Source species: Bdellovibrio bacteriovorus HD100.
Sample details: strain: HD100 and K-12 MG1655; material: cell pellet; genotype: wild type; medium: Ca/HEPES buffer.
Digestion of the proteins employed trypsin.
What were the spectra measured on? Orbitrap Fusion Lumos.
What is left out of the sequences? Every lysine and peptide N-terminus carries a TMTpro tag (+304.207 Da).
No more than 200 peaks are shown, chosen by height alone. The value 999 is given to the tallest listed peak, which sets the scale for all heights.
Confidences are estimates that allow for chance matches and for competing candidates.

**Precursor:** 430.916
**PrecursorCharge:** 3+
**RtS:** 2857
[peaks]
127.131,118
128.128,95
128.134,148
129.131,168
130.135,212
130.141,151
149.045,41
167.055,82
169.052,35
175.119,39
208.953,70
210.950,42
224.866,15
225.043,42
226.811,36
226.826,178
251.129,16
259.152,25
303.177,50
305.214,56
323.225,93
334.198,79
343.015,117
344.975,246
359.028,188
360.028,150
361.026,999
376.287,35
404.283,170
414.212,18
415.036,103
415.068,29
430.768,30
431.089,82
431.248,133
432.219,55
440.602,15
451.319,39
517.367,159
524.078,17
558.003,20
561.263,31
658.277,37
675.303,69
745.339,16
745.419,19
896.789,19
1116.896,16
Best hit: VLVNEEGAR
Certainty: 0.99
Calculated mass: 1289.7264 Da
Matched intensity: 34%
Bond coverage: 6 of 8
Protein: Chaperone protein DnaK (dnaK, Q6MNF8)
Protein positions: 26-34
Neutral mass: 1289.726 Da
Fragment matches: 175.119 [y1]; 303.177 [y3]; 561.263 [y5]; 675.303 [y6]; 404.283 [b1]; 517.367 [b2]; 414.212 [y4-18]; 658.277 [y6-17]; 376.287 [a1]; 305.214 [intact tag]; 127.131 [reporter ion]; 128.128 [reporter ion]; 128.134 [reporter ion]; 129.131 [reporter ion]; 130.135 [reporter ion]; 130.141 [reporter ion]